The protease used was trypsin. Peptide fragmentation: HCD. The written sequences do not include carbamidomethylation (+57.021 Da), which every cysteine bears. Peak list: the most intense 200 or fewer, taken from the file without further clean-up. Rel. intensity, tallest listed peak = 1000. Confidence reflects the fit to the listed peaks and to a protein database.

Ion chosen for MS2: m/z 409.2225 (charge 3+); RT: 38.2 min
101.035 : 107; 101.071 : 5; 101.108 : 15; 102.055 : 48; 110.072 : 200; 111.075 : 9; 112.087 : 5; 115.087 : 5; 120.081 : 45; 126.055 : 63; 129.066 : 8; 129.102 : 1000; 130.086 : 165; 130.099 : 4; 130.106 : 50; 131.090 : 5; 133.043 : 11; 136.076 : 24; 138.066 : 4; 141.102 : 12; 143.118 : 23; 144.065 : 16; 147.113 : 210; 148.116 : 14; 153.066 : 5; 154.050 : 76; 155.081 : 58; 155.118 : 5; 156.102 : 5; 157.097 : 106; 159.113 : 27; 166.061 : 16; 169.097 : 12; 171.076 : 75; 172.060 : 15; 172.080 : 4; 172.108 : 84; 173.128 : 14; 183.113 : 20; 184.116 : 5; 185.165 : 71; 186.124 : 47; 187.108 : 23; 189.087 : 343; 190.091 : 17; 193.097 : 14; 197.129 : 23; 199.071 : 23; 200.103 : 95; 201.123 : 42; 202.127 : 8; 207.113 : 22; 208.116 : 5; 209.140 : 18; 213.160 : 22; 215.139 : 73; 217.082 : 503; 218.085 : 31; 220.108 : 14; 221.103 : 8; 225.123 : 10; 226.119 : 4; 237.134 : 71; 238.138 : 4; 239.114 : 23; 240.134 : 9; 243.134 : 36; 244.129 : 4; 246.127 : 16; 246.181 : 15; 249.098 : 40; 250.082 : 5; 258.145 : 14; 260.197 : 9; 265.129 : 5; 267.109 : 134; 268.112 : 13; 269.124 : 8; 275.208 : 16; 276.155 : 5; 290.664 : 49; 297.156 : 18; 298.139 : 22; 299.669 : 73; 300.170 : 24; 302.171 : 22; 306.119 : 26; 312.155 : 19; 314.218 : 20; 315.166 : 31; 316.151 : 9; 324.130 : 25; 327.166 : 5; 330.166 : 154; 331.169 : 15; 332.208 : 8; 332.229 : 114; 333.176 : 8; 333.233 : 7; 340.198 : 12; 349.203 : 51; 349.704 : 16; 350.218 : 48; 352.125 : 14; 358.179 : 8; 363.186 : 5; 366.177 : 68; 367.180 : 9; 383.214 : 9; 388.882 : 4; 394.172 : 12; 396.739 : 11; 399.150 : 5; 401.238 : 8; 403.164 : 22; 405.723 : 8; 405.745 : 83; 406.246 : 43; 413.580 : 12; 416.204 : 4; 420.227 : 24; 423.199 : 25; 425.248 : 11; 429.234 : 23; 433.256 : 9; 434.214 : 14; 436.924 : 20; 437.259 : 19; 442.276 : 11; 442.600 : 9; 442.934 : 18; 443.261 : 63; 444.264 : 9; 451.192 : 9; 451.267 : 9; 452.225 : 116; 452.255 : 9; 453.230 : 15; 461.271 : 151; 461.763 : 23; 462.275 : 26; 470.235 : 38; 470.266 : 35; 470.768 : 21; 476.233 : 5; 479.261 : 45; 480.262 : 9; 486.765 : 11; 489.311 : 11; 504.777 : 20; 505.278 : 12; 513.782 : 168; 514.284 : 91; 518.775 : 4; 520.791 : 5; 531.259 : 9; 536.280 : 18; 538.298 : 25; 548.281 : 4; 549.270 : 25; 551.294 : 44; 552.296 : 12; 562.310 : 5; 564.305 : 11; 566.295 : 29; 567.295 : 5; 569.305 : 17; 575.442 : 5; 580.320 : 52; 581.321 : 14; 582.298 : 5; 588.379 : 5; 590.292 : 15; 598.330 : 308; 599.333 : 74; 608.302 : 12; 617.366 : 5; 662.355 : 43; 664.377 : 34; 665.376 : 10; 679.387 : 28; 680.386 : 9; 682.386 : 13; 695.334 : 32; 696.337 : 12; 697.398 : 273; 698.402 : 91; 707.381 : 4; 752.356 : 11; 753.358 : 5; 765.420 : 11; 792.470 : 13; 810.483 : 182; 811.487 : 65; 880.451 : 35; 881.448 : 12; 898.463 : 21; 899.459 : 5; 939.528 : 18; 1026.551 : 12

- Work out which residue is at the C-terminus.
  K (lysine).

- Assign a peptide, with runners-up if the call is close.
  (carb)-GVSEIVHEGKK 85%

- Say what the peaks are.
  y1 at 147.11, y2 at 275.21, y3 at 332.23, y4 at 461.27, y5 at 598.33, y5 2+ at 299.67, y6 at 697.40, y6 2+ at 349.20, y7 at 810.48, y7 2+ at 405.75, y8 at 939.53, y8 2+ at 470.27, y9 at 1026.55, y9 2+ at 513.78, b1 at 101.04, b2 at 200.10, b9 2+ at 476.23, y1-H2O at 129.10, y1-NH3 at 130.09, y3-H2O at 314.22, y4-H2O at 443.26, y5-H2O at 580.32, y5-H2O 2+ at 290.66, y6-H2O at 679.39, y6-H2O 2+ at 340.20, y7-H2O at 792.47, y7-H2O 2+ at 396.74, y9-H2O 2+ at 504.78, b3-H2O at 269.12, a2 at 172.11, int EGK-H2O at 297.16, int VSE-H2O at 298.14, int HEG-H2O at 306.12, int SEI-H2O at 312.16, int EGK at 315.17, int VSE at 316.15, int HEG at 324.13, int SEI at 330.17, int IVH at 350.22, int VHE at 366.18, int VHEG at 423.20, int VSEI at 429.23, int HEGK at 452.23, int EIVH at 479.26, K immonium at 101.11, E immonium at 102.06, H immonium at 110.07, H immonium 13C at 111.08, y1-H2O 13C at 130.11, y1-NH3 13C at 131.09, y1 13C at 148.12, y5 2+ 13C at 300.17, int SEI 13C at 331.17, y3 13C at 333.23, y6 2+ 13C at 349.70, int VHE 13C at 367.18, y7 2+ 13C at 406.25, y4-H2O 13C at 444.26, int HEGK 13C at 453.23, y4 13C at 462.28, y8 2+ 13C at 470.77, int EIVH 13C at 480.26, y9-H2O 2+ 13C at 505.28, y9 2+ 13C at 514.28, y5-H2O 13C at 581.32, y5 13C at 599.33, y6-H2O 13C at 680.39, y6 13C at 698.40, y7 13C at 811.49

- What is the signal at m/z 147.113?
  You are looking at y1 at m/z 147.113, which corresponds to the last residue (K), charge 1+.